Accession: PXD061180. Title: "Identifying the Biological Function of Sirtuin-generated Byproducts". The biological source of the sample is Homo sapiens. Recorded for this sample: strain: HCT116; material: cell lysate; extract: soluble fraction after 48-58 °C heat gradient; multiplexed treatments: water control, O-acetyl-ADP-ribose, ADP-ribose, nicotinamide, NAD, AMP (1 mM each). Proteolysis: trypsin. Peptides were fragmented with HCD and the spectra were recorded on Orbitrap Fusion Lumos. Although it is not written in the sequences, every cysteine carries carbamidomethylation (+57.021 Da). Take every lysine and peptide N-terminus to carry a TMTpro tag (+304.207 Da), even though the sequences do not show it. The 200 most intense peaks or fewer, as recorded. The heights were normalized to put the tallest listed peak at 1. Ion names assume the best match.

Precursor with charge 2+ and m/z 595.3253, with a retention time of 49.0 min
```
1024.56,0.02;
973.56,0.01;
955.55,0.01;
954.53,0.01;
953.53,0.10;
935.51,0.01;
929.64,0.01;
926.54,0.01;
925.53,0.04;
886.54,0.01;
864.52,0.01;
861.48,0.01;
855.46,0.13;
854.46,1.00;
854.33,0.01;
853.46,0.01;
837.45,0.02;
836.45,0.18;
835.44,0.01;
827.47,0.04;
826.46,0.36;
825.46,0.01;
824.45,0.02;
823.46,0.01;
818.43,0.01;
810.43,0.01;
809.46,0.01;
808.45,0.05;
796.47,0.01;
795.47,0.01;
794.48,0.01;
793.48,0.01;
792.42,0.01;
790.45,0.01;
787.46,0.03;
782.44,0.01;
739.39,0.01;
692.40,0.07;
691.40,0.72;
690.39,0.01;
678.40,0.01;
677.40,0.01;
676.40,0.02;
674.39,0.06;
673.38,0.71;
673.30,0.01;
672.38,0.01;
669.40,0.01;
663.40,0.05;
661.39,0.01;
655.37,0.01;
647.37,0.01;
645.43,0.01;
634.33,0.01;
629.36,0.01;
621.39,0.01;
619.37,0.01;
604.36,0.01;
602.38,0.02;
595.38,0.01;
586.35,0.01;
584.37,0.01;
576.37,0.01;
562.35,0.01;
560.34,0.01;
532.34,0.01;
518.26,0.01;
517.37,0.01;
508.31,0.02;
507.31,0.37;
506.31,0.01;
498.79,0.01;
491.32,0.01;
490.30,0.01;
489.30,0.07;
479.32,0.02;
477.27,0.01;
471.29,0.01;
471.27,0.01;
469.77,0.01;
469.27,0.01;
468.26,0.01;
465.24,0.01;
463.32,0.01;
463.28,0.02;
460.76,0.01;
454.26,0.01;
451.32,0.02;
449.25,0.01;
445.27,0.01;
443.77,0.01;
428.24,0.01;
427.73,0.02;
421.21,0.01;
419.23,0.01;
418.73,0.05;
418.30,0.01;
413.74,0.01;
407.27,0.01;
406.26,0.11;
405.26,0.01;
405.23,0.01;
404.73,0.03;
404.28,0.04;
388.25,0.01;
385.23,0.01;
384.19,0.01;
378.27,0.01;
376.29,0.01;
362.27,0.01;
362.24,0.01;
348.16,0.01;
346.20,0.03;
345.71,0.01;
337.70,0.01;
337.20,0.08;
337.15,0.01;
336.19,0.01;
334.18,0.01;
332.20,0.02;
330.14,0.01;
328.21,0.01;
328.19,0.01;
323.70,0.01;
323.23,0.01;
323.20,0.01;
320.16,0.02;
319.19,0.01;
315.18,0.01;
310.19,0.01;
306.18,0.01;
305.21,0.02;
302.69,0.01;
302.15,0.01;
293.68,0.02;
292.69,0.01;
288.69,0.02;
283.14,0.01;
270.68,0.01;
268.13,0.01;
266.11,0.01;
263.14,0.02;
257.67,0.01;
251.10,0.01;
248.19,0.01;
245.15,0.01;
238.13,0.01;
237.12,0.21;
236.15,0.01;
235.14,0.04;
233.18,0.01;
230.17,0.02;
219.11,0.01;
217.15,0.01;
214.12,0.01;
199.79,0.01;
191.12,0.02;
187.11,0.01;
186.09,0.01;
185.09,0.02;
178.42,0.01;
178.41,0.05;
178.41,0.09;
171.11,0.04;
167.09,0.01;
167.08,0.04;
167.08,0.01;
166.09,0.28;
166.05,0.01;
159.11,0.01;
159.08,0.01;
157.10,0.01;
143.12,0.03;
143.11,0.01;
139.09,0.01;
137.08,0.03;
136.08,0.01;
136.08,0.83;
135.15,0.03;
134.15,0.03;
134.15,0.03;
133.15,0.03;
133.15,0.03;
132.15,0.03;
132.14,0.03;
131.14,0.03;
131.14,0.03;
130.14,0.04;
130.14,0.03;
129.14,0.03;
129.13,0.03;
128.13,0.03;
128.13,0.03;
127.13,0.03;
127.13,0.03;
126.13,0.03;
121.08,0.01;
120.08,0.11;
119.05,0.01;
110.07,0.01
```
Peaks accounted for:
166.09	y1
237.12	y2
336.19	y3
406.26	b1
507.31	b2
604.36	b3
691.40	b4
854.46	b5
953.53	b6
1024.56	b7
219.11	y2-18
489.30	b2-18
586.35	b3-18
673.38	b4-18
836.45	b5-18
935.51	b6-18
378.27	a1
479.32	a2
576.37	a3
663.40	a4
826.46	a5
925.53	a6
143.12	internal-VA-28
157.10	internal-PS-28
167.08	internal-PS-18
171.11	internal-VA
185.09	internal-PS
235.14	internal-YV-28
251.10	internal-SY
263.14	internal-YV
330.14	internal-PSY-18
334.18	internal-YVA
348.16	internal-PSY
421.21	internal-SYVA
518.26	internal-PSYVA
120.08	immonium F
136.08	immonium Y
305.21	intact tag
126.13	reporter
127.13	reporter
127.13	reporter
128.13	reporter
128.13	reporter
129.13	reporter
129.14	reporter
130.14	reporter
130.14	reporter
131.14	reporter
131.14	reporter
132.14	reporter
132.15	reporter
133.15	reporter
133.15	reporter
134.15	reporter
134.15	reporter
135.15	reporter
121.08	immonium F+i
137.08	immonium Y+i
167.09	y1+i
236.15	internal-YV-28+i
238.13	y2+i
407.27	b1+i
490.30	b2-18+i
508.31	b2+i
674.39	b4-18+i
692.40	b4+i
827.47	a5+i
837.45	b5-18+i
855.46	b5+i
926.54	a6+i
954.53	b6+i
Call: TTPSYVAF
Conf.: almost certain
PTMs: only the fixed ones | Formula: C50[13C]7H85N9[15N]2O16 | Calculated mass: 1188.6351 Da | Mass error: +0.8 ppm | Intensity explained: 84% | Backbone bonds with an ion: 7 of 7 | Observed mass: 1188.636 Da | Peptide ends: one end was not made by the enzyme | Order taken from the database: none